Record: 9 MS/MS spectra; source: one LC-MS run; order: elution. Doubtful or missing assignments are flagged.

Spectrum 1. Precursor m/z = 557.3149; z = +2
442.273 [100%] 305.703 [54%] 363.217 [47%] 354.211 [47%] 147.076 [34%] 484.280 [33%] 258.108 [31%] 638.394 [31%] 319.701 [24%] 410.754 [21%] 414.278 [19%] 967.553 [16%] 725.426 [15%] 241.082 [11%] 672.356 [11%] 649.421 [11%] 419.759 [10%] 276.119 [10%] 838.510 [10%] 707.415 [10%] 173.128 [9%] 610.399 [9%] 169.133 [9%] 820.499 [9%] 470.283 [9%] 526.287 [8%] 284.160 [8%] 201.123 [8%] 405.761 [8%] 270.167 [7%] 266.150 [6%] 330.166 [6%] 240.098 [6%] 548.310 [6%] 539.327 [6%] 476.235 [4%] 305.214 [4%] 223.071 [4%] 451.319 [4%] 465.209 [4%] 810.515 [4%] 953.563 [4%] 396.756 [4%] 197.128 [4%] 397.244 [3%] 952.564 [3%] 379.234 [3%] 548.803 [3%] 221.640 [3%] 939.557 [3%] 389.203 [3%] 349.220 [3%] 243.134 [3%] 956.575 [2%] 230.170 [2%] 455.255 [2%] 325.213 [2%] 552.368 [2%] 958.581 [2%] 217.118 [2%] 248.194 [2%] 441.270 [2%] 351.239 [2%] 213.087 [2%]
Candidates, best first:
- [+304.2071]-HPVSLEQ (prob. 98%)
Calculated mass: 1112.6151 Da | Mass error: +0.2 ppm | Cleavages seen: 6 of 6 | From protein: 26S proteasome non-ATPase regulatory subunit 8 (Psmd8, Q9CX56)
Assigned peaks: [(442.273, "b1+"), (363.217, "b4++"), (354.211, "b4-H2O++"), (147.076, "y1+"), (484.280, "b6++"), (258.108, "y2-H2O+"), (638.394, "b3+"), (410.754, "b5-H2O++"), (414.278, "a1+"), (967.553, "b6+"), (725.426, "b4+"), (672.356, "y6+"), (419.759, "b5++"), (276.119, "y2+"), (838.510, "b5+"), (707.415, "b4-H2O+"), (173.128, "int SL-CO"), (610.399, "a3+"), (169.133, "int PV-CO"), (820.499, "b5-H2O+"), (526.287, "int PVSLE"), (284.160, "int PVS"), (201.123, "int SL"), (266.150, "int PVS-H2O"), (330.166, "int SLE"), (548.310, "precursor-H2O++"), (539.327, "b2+"), (476.235, "y4+"), (305.214, "cleaved tag"), (810.515, "a5+"), (197.128, "int PV"), (397.244, "int PVSL"), (548.803, "precursor-NH3++"), (939.557, "a6+"), (389.203, "y3+"), (243.134, "int LE")]

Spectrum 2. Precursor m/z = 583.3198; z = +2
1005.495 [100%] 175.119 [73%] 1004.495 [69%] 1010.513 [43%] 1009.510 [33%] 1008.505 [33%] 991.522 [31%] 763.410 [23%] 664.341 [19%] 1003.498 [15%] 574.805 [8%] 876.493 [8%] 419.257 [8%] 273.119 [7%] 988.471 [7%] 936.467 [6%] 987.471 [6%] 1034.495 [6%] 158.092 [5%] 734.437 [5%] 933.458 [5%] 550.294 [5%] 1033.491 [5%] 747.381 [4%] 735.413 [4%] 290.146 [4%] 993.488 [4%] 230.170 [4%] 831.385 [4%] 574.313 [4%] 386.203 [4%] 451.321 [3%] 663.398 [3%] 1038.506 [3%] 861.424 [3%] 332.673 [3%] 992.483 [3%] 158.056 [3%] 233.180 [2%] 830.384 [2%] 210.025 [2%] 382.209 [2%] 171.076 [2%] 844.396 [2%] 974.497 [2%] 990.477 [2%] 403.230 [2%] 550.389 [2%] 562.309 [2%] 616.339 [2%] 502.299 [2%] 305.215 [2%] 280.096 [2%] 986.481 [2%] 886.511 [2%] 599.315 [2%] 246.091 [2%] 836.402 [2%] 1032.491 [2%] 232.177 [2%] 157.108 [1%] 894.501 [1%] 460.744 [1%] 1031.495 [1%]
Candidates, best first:
- [+304.2071]-NMNVIDR (prob. 99%)
Calculated mass: 1164.6246 Da | Mass error: +0.4 ppm | Cleavages seen: 6 of 6 | From protein: Puromycin-sensitive aminopeptidase (Npepps, Q11011)
Assigned peaks: [(175.119, "y1+"), (991.522, "b6+"), (763.410, "b4+"), (664.341, "b3+"), (574.805, "precursor-NH3++"), (876.493, "b5+"), (419.257, "b1+"), (273.119, "y2-NH3+"), (158.092, "y1-NH3+"), (550.294, "b2+"), (747.381, "y6+"), (735.413, "a4+"), (290.146, "y2+"), (574.313, "precursor-H2O++"), (386.203, "y3-NH3+"), (974.497, "b6-NH3+"), (403.230, "y3+"), (616.339, "y5+"), (502.299, "y4+"), (305.215, "cleaved tag"), (599.315, "y5-NH3+"), (157.108, "y1-H2O+")]

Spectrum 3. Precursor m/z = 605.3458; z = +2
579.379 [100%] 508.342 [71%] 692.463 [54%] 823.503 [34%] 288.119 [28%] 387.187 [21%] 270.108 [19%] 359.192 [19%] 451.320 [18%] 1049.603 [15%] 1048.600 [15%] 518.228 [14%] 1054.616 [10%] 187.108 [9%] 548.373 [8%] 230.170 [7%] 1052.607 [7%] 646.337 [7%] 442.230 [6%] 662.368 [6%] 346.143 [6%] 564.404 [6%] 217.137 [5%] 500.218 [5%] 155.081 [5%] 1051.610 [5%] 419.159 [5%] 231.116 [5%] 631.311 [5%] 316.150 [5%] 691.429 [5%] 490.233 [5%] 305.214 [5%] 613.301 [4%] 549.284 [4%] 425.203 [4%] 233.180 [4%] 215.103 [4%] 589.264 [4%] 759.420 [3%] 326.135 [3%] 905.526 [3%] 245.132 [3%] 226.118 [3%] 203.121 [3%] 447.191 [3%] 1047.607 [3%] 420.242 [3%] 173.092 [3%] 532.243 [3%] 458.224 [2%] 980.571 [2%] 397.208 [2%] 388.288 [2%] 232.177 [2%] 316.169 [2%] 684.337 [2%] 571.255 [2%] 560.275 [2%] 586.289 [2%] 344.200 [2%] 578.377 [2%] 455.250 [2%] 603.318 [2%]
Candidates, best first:
- ATDVMIAGK[+304.2071] (prob. 99%)
Calculated mass: 1208.6759 Da | Mass error: +0.9 ppm | Cleavages seen: 7 of 8
Assigned peaks: [(579.379, "y3+"), (508.342, "y2+"), (692.463, "y4+"), (823.503, "y5+"), (288.119, "b3+"), (387.187, "b4+"), (270.108, "b3-H2O+"), (359.192, "a4+"), (451.320, "y1+"), (518.228, "b5+"), (187.108, "int DV-CO"), (346.143, "int DVM"), (217.137, "int MI-CO"), (500.218, "b5-H2O+"), (155.081, "b2-H2O+"), (231.116, "int VM"), (631.311, "b6+"), (316.150, "int TDV"), (490.233, "a5+"), (305.214, "cleaved tag"), (613.301, "b6-H2O+"), (215.103, "int DV"), (245.132, "int MI"), (203.121, "int VM-CO"), (447.191, "int TDVM"), (173.092, "b2+"), (316.169, "int MIA"), (684.337, "b7-H2O+"), (344.200, "int VMI"), (603.318, "a6+")]

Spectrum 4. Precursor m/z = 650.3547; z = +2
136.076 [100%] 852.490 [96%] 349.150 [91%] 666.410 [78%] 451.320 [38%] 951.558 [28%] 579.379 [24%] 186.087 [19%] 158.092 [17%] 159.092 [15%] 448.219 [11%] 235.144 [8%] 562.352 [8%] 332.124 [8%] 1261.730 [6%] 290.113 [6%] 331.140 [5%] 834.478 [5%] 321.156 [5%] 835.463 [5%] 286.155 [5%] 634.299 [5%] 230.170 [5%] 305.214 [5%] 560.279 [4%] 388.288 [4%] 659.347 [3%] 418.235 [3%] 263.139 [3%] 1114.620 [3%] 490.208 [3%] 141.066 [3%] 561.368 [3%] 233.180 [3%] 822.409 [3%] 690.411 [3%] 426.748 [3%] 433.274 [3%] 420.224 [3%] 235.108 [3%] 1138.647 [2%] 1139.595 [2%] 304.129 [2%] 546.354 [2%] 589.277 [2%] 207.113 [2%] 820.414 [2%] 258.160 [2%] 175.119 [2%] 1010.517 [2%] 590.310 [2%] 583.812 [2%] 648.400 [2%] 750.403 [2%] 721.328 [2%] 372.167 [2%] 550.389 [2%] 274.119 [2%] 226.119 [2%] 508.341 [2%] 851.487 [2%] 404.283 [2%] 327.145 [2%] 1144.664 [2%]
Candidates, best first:
- NAYVWSQK[+304.2071] (prob. 99%)
Calculated mass: 1298.6944 Da | Mass error: +0.4 ppm | Cleavages seen: 6 of 7
Assigned peaks: [(136.076, "Imm-Y"), (852.490, "y4+"), (349.150, "b3+"), (666.410, "y3+"), (451.320, "y1+"), (951.558, "y5+"), (579.379, "y2+"), (186.087, "b2+"), (158.092, "a2+"), (159.092, "Imm-W"), (448.219, "b4+"), (235.144, "int YV-CO"), (562.352, "y2-NH3+"), (332.124, "b3-NH3+"), (331.140, "b3-H2O+"), (834.478, "y4-H2O+"), (321.156, "a3+"), (835.463, "y4-NH3+"), (286.155, "int VW"), (634.299, "b5+"), (305.214, "cleaved tag"), (418.235, "y4-NH3++"), (263.139, "int YV"), (1114.620, "y6+"), (561.368, "y2-H2O+"), (426.748, "y4++"), (420.224, "a4+"), (235.108, "int AY"), (207.113, "int AY-CO"), (258.160, "int VW-CO"), (648.400, "y3-H2O+"), (721.328, "b6+"), (274.119, "int WS")]

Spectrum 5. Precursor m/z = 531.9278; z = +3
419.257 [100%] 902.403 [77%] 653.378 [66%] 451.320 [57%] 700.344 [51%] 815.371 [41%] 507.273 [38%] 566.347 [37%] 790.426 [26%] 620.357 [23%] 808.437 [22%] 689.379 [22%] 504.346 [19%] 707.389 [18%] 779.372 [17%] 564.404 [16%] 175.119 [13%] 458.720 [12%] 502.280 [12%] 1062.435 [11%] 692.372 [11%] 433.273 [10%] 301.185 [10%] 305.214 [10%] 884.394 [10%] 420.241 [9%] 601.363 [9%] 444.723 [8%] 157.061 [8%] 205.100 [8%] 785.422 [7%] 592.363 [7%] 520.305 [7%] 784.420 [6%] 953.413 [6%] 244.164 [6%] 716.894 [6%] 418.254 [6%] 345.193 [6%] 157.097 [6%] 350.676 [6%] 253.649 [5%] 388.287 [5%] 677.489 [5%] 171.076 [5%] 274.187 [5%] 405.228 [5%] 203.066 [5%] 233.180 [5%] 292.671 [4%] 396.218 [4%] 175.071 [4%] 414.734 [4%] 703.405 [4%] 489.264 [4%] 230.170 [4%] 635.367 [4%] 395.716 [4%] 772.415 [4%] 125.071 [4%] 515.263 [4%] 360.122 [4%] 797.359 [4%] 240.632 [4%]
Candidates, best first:
- [+304.2071]-NLC[+57.0215]SDDT[-18.0106]PMVR (prob. 65%)
- [+304.2071]-NLC[+57.0215]SDD[-18.0106]TPMVR (prob. 25%)
From protein: Serine/threonine-protein phosphatase 2A 65 kDa regulatory subunit A alpha isoform (Ppp2r1a, Q76MZ3)
Assigned peaks (first sequence): [(419.257, "b1+"), (902.403, "y8+"), (700.344, "y6+"), (815.371, "y7+"), (504.346, "a2+"), (175.119, "y1+"), (502.280, "y4+"), (1062.435, "y9+"), (692.372, "b3+"), (305.214, "cleaved tag"), (884.394, "y8-H2O+"), (350.676, "y6++"), (274.187, "y2+"), (405.228, "y3+"), (797.359, "y7-H2O+")]

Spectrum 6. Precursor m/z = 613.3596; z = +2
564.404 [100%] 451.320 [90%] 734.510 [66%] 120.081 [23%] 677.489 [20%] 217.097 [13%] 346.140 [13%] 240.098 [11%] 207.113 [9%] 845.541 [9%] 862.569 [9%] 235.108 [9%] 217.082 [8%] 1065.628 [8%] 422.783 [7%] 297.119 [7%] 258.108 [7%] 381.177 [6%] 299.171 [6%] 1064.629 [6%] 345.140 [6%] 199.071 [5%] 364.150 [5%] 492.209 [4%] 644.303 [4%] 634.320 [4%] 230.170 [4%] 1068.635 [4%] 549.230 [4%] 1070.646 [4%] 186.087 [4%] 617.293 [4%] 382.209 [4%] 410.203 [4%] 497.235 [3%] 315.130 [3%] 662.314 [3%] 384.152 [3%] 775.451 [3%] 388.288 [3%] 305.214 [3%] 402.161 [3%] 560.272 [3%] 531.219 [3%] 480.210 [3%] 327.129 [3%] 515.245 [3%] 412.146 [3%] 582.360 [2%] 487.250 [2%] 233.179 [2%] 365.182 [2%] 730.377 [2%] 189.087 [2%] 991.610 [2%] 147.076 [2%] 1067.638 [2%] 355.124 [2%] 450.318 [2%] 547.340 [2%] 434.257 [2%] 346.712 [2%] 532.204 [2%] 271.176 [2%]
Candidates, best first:
- FSEQGLLK[+304.2071] (prob. 99%)
Calculated mass: 1224.7039 Da | Mass error: +0.6 ppm | Cleavages seen: 6 of 7 | From protein: Receptor-type tyrosine-protein phosphatase zeta (Ptprz1, B9EKR1)
Assigned peaks: [(564.404, "y2+"), (451.320, "y1+"), (734.510, "y4+"), (120.081, "Imm-F"), (677.489, "y3+"), (217.097, "b2-H2O+"), (346.140, "b3-H2O+"), (240.098, "int EQ-H2O"), (207.113, "a2+"), (845.541, "y5-NH3+"), (862.569, "y5+"), (235.108, "b2+"), (217.082, "int SE"), (297.119, "int EQG-H2O"), (258.108, "int EQ"), (299.171, "int QGL"), (345.140, "int SEQ"), (199.071, "int SE-H2O"), (364.150, "b3+"), (492.209, "b4+"), (644.303, "b6-H2O+"), (634.320, "a6+"), (549.230, "b5+"), (186.087, "int QG"), (315.130, "int EQG"), (662.314, "b6+"), (305.214, "cleaved tag"), (402.161, "int SEQG"), (531.219, "b5-H2O+"), (327.129, "int SEQ-H2O"), (189.087, "int SE-CO"), (991.610, "y6+"), (532.204, "b5-NH3+")]

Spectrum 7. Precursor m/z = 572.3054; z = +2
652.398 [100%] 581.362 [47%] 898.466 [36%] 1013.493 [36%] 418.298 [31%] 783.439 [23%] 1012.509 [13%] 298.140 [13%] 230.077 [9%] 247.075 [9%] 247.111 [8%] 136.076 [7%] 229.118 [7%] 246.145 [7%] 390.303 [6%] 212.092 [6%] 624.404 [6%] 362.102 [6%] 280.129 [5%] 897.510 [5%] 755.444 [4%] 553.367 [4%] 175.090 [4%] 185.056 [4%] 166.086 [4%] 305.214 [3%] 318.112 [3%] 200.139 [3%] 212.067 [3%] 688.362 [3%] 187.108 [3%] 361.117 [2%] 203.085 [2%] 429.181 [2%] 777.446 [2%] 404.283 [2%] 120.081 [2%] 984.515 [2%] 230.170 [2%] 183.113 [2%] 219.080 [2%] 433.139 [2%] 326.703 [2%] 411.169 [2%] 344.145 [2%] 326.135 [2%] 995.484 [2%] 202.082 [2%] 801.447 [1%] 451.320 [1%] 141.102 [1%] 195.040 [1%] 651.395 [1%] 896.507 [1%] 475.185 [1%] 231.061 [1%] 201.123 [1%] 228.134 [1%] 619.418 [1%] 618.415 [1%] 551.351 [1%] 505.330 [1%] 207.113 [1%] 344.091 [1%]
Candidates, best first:
- [+304.2071]-LYAMN[+0.9840]NI (prob. 99%)
Calculated mass: 1142.5966 Da | Mass error: -0.3 ppm | Cleavages seen: 6 of 6 | From protein: Ubiquitin-conjugating enzyme E2 N (Ube2n, P61089)
Assigned peaks: [(652.398, "b3+"), (581.362, "b2+"), (898.466, "b5+"), (418.298, "b1+"), (783.439, "b4+"), (1012.509, "b6+"), (230.077, "int N[+0.9840]N"), (247.075, "int MN[+0.9840]"), (136.076, "Imm-Y"), (229.118, "y2-NH3+"), (246.145, "y2+"), (390.303, "a1+"), (624.404, "a3+"), (755.444, "a4+"), (553.367, "a2+"), (175.090, "int AM-CO"), (305.214, "cleaved tag"), (318.112, "int AMN[+0.9840]"), (361.117, "int MN[+0.9840]N"), (203.085, "int AM"), (984.515, "a6+"), (219.080, "int MN[+0.9840]-CO"), (344.145, "y3-NH3+"), (995.484, "b6-NH3+"), (202.082, "int N[+0.9840]N-CO"), (475.185, "y4-NH3+"), (228.134, "y2-H2O+")]

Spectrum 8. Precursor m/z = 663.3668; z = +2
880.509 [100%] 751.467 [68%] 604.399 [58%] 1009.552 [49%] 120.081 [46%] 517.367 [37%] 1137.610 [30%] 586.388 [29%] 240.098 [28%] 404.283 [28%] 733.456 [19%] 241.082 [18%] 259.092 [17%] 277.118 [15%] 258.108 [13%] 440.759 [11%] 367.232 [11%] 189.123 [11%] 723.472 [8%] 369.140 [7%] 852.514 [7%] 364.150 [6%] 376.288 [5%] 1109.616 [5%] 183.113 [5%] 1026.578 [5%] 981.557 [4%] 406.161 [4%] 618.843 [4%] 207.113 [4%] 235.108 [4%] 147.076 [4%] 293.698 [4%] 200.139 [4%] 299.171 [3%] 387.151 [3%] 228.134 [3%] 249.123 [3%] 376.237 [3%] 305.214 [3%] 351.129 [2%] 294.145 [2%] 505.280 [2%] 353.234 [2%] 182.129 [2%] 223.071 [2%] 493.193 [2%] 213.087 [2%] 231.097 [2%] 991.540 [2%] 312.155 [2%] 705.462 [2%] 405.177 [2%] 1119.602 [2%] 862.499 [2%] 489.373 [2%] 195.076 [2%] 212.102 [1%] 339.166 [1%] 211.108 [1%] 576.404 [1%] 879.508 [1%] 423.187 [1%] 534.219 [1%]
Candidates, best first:
- [+304.2071]-VISFEEQVA (prob. 99%)
Calculated mass: 1324.7199 Da | Mass error: -0.7 ppm | Cleavages seen: 7 of 8 | From protein: COP9 signalosome complex subunit 4 (Cops4, O88544)
Assigned peaks: [(880.509, "b5+"), (751.467, "b4+"), (604.399, "b3+"), (1009.552, "b6+"), (120.081, "Imm-F"), (517.367, "b2+"), (1137.610, "b7+"), (586.388, "b3-H2O+"), (240.098, "int EQ-H2O"), (404.283, "b1+"), (733.456, "b4-H2O+"), (241.082, "int EE-H2O"), (259.092, "int EE"), (277.118, "int FE"), (258.108, "int EQ"), (189.123, "y2+"), (723.472, "a4+"), (369.140, "int EEQ-H2O"), (852.514, "a5+"), (364.150, "int SFE"), (376.288, "a1+"), (1109.616, "a7+"), (981.557, "a6+"), (406.161, "int FEE"), (207.113, "int SF-CO"), (235.108, "int SF"), (200.139, "int QV-CO"), (299.171, "y3-H2O+"), (387.151, "int EEQ"), (228.134, "int QV"), (249.123, "int FE-CO"), (305.214, "cleaved tag"), (493.193, "int SFEE"), (231.097, "int EE-CO"), (991.540, "b6-H2O+"), (1119.602, "b7-H2O+"), (862.499, "b5-H2O+"), (489.373, "a2+"), (576.404, "a3+"), (534.219, "int FEEQ")]

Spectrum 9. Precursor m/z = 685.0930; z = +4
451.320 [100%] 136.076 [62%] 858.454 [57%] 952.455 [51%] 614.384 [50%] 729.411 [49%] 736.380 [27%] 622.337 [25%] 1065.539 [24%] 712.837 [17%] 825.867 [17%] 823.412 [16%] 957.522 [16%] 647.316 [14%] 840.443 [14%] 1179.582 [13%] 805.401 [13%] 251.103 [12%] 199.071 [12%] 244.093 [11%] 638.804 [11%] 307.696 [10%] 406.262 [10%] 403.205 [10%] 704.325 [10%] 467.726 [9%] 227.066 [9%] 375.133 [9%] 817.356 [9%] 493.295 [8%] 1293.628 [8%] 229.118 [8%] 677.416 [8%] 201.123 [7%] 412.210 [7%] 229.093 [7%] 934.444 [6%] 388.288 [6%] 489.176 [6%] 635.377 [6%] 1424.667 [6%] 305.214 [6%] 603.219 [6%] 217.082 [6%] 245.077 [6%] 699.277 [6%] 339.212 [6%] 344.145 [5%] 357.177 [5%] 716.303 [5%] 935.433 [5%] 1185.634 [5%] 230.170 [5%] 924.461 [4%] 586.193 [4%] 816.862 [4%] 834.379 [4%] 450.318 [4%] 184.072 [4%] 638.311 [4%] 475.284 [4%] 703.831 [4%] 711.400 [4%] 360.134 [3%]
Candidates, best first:
- [+304.2071]-TSQ[+0.9840]NSELNNMQDLVEDYK[+304.2071] (prob. 85%)
- [+304.2071]-TSQN[+0.9840]SELNNMQDLVEDYK[+304.2071] (prob. 15%)
Calculated mass: 2736.3409 Da | Mass error: +0.7 ppm | Cleavages seen: 16 of 17 | From protein: Keratin, type II cytoskeletal 2 epidermal (KRT2, P35908)
Assigned peaks (first sequence): [(451.320, "y1+"), (136.076, "Imm-Y"), (858.454, "y4+"), (952.455, "b6+"), (614.384, "y2+"), (729.411, "y3+"), (736.380, "b4+"), (622.337, "b3+"), (1065.539, "b7+"), (823.412, "b5+"), (957.522, "y5+"), (840.443, "y4-H2O+"), (1179.582, "b8+"), (805.401, "b5-H2O+"), (199.071, "int SQ[+0.9840]-H2O"), (244.093, "int Q[+0.9840]N"), (307.696, "y2++"), (406.262, "b1+"), (227.066, "int ED-H2O"), (375.133, "int MQD"), (493.295, "b2+"), (1293.628, "b9+"), (229.118, "int DL"), (201.123, "int DL-CO"), (229.093, "int NN"), (934.444, "b6-H2O+"), (489.176, "int NMQD"), (1424.667, "b10+"), (305.214, "cleaved tag"), (217.082, "int SQ[+0.9840]"), (245.077, "int ED"), (344.145, "int VED"), (357.177, "int ELN"), (935.433, "b6-NH3+"), (1185.634, "y7+"), (924.461, "a6+"), (475.284, "b2-H2O+"), (711.400, "y3-H2O+"), (360.134, "int NNM")]

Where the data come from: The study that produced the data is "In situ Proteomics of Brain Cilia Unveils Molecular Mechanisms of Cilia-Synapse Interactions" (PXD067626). The origin of the sample is Mus musculus. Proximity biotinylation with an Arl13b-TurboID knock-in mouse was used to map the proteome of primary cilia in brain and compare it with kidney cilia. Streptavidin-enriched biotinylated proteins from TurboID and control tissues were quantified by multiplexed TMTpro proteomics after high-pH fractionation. Sample details: extract: streptavidin-enriched biotinylated proteins; fraction: fraction 4. Peptides were generated by digestion with trypsin. Frag. method: HCD.